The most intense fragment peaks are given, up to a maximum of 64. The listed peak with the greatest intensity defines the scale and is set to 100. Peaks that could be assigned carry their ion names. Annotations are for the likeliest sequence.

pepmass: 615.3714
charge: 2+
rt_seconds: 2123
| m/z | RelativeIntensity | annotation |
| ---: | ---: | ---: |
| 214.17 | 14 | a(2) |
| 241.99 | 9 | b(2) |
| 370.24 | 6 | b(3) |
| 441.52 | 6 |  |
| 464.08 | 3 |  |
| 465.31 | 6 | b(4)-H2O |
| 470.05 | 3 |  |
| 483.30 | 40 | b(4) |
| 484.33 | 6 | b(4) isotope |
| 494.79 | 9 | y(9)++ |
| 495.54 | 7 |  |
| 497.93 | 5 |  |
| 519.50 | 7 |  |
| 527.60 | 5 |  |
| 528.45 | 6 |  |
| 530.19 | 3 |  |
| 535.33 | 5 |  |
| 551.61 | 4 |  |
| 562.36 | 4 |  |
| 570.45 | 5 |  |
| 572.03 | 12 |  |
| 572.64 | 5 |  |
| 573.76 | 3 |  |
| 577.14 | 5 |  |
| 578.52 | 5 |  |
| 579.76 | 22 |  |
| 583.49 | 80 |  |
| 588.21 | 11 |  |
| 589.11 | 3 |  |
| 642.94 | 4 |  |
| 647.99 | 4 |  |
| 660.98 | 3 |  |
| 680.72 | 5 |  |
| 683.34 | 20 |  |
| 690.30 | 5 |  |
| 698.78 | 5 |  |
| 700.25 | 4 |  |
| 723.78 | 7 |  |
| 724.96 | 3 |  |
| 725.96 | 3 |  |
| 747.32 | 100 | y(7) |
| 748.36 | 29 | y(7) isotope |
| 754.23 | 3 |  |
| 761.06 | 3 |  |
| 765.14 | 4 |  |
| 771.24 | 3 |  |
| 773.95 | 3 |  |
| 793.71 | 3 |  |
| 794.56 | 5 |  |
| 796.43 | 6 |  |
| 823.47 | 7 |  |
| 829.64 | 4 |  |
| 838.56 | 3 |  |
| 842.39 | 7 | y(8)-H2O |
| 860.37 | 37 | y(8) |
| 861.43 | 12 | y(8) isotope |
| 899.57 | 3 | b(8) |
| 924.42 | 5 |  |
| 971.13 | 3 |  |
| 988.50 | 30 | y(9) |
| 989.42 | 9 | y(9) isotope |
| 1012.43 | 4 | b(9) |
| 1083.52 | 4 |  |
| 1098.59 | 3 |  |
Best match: [Carbamidomethyl]-ALKIPAM[Oxidation]TIAK - high, 85%
Calculated mass: 1228.7213 Da
Mass error: +5.6 ppm
Cleavages seen: 5 of 10
Order taken from the database: A1-L2, P5-T8, A10-K11

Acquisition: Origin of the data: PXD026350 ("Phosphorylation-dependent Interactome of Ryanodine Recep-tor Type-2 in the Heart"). Sample organism: Mus musculus. Sample conditions: material: heart ventricle lysate. Proteolytic enzyme: trypsin. MS instrument: LTQ Orbitrap Discovery | fragmentation: CID. MS2 resolution: low (0.5 m/z tolerance).